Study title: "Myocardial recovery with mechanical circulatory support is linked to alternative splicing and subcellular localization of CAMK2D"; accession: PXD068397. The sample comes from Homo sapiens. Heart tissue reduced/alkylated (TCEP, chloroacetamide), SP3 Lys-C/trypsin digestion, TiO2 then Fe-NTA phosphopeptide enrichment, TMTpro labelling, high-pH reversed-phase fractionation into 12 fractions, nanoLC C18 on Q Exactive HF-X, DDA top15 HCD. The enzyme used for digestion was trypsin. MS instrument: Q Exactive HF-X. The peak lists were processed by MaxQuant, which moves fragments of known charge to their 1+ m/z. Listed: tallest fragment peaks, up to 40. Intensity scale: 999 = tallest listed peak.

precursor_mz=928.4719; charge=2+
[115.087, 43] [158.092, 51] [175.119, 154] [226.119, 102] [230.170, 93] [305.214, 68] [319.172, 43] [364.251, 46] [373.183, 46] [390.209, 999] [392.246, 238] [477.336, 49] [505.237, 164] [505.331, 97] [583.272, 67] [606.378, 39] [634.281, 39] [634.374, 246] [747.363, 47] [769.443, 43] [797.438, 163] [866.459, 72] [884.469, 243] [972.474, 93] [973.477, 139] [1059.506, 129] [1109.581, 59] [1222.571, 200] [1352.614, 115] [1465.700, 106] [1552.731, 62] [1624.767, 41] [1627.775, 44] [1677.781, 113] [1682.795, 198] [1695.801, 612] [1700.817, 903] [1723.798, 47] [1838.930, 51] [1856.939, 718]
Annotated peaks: 175.119 (y1), 319.172 (y3), 390.209 (y4), 505.237 (y5), 634.281 (y6), 747.363 (y7), 972.474 (y9), 1059.506 (y10), 1222.571 (y11), 392.246 (b1), 505.331 (b2), 634.374 (b3), 797.438 (b4), 884.469 (b5), 1109.581 (b7), 158.092 (y1-NH3), 373.183 (y4-NH3), 866.459 (b5-H2O), 364.251 (a1), 477.336 (a2), 606.378 (a3), 769.443 (a4), 226.119 (int. PQ), 583.272 (int. PQLED), 305.214 (tag ion)
Leading candidate: [TMTpro]-SIEYSPQLEDAGSR - 99%
Elemental formula: C73[13C]7H127N19[15N]2O29
Theoretical neutral mass: 1854.9284 Da
Precursor error: +0.4 ppm
Bonds covered: 11 of 13
Protein: Basement membrane-specific heparan sulfate proteoglycan core protein (HSPG2, P98160)
Residues the ladder does not order: P6-Q7, G12-S13